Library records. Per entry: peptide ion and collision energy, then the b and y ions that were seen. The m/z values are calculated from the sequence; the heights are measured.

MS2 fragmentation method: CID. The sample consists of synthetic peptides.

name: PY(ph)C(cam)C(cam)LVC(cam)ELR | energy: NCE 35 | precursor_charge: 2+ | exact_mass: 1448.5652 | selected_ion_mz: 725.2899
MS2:
288.203/150 = y2+
341.090/320 = b2+
395.218/10 = y6++
417.246/120 = y3+
501.120/270 = b3+
555.249/30 = y8++
577.276/1000 = y4+
661.151/360 = b4+
676.345/820 = y5+
774.235/250 = b5+
789.429/240 = y6+
873.303/360 = b6+
949.459/410 = y7+
1033.334/70 = b7+
1109.490/740 = y8+
1162.377/140 = b8+
1275.461/100 = b9+
1352.520/160 = y9+

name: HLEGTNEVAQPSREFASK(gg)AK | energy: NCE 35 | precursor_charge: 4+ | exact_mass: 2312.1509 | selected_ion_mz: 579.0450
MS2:
218.150/10 = y2+
309.682/10 = y5++
391.177/170 = b7++
412.223/70 = y10+++
440.712/290 = b8++
454.909/30 = y11+++
460.288/20 = y3+
476.230/240 = b9++
478.588/100 = y12+++
511.611/70 = y13+++
516.918/30 = b14+++
538.262/30 = b5+
540.259/70 = b10++
547.320/70 = y4+
554.625/20 = y14+++
565.941/30 = b15+++
569.304/10 = y9++
589.620/10 = b16+++
592.639/10 = y15+++
617.831/10 = y10++
618.357/1000 = y5+
652.305/40 = b6+
681.860/190 = y11++
688.343/10 = y18+++
699.343/10 = b18+++
710.352/10 = b13++
717.378/590 = y12++
766.913/110 = y13++
774.874/70 = b14++
781.348/270 = b7+
831.434/30 = y14++
848.408/40 = b15++
880.416/100 = b8+
883.926/30 = b16++
951.453/20 = b9+

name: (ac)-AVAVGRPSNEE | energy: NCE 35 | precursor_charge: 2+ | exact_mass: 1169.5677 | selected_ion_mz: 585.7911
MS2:
213.123/110 = b2+
277.103/30 = y2+
284.160/350 = b3+
383.229/310 = b4+
391.146/20 = y3+
440.250/110 = b5+
444.215/40 = y8++
478.178/30 = y4+
479.733/230 = y9++
512.265/150 = b10++
529.267/160 = y10++
575.231/770 = y5+
596.352/1000 = b6+
731.332/90 = y6+
780.436/20 = b8+
788.353/780 = y7+
887.422/140 = y8+
894.479/90 = b9+
958.459/40 = y9+
1023.522/100 = b10+

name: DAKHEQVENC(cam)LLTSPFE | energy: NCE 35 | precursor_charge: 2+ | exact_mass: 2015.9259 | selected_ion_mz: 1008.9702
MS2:
295.129/81 = y2+
392.182/889 = y3+
479.214/394 = y4+
526.244/10 = b9++
580.261/141 = y5+
581.268/121 = b5+
606.259/40 = b10++
662.801/101 = b11++
693.345/232 = y6+
709.326/111 = b6+
719.343/71 = b12++
769.867/111 = b13++
806.429/121 = y7+
808.395/364 = b7+
813.383/313 = b14++
861.909/344 = b15++
915.938/111 = y15++
935.444/808 = b16++
937.437/364 = b8+
951.457/465 = y16++
966.460/121 = y8+
1051.480/141 = b9+
1080.503/151 = y9+
1209.546/151 = y10+
1211.511/131 = b10+
1308.614/101 = y11+
1324.595/455 = b11+
1436.673/61 = y12+
1437.679/1000 = b12+
1538.727/545 = b13+
1565.715/30 = y13+
1625.759/899 = b14+
1702.774/40 = y14+

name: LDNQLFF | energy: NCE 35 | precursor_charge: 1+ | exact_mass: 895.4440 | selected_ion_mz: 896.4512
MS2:
343.161/20 = b3+
426.239/30 = y3+
471.220/170 = b4+
554.297/20 = y4+
584.304/580 = b5+
668.340/40 = y5+
731.372/1000 = b6+

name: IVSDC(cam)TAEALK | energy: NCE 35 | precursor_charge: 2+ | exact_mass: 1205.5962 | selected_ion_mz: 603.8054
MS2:
213.160/170 = b2+
260.197/10 = y2+
300.192/30 = b3+
331.234/40 = y3+
396.700/10 = y7++
415.219/20 = b4+
460.277/30 = y4+
497.729/110 = y9++
531.314/40 = y5+
547.263/60 = y10++
575.249/20 = b5+
632.361/40 = y6+
676.297/20 = b6+
747.334/20 = b7+
792.392/100 = y7+
876.377/20 = b8+
907.419/70 = y8+
947.414/20 = b9+
994.451/1000 = y9+
1060.498/110 = b10+
1093.519/20 = y10+

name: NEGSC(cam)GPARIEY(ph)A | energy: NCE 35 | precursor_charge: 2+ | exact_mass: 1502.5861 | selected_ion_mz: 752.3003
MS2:
244.093/50 = b2+
301.114/20 = b3+
333.085/140 = y2+
388.146/30 = b4+
462.127/110 = y3+
465.198/30 = b9++
521.740/30 = b10++
548.177/60 = b5+
558.731/20 = y9++
575.211/230 = y4+
586.262/270 = b11++
602.247/20 = y10++
605.198/50 = b6+
630.758/170 = y11++
695.279/140 = y12++
702.251/20 = b7+
707.776/1000 = b12++
731.312/270 = y5+
773.288/70 = b8+
899.402/110 = y7+
929.389/270 = b9+
956.424/250 = y8+
1042.474/410 = b10+
1116.454/100 = y9+
1171.516/390 = b11+
1203.486/70 = y10+
1260.508/250 = y11+

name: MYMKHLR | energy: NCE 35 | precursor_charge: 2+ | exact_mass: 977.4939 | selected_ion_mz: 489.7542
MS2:
175.119/205 = y1+
277.182/55 = y4++
288.203/219 = y2+
295.111/425 = b2+
342.702/425 = y5++
346.156/27 = b5++
402.698/41 = b6++
424.234/425 = y6++
425.262/1000 = y3+
426.152/438 = b3+
553.357/562 = y4+
554.247/178 = b4+
684.397/918 = y5+
691.305/27 = b5+
804.390/151 = b6+
847.461/164 = y6+

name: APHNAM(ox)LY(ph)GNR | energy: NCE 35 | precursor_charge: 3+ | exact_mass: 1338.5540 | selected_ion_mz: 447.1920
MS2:
169.097/20 = b2+
173.595/20 = y3++
175.119/80 = y1+
246.122/10 = b5++
289.162/70 = y2+
295.110/60 = y4++
306.156/50 = b3+
319.639/160 = b6++
346.183/880 = y3+
351.652/920 = y5++
376.181/330 = b7++
420.199/480 = b4+
425.170/540 = y6++
460.688/60 = y7++
491.236/150 = b5+
497.696/250 = b8++
517.710/120 = y8++
526.207/20 = b9++
583.228/90 = b10++
586.239/150 = y9++
589.213/1000 = y4+
634.766/190 = y10++
638.271/330 = b6+
702.297/340 = y5+
751.356/100 = b7+
849.332/10 = y6+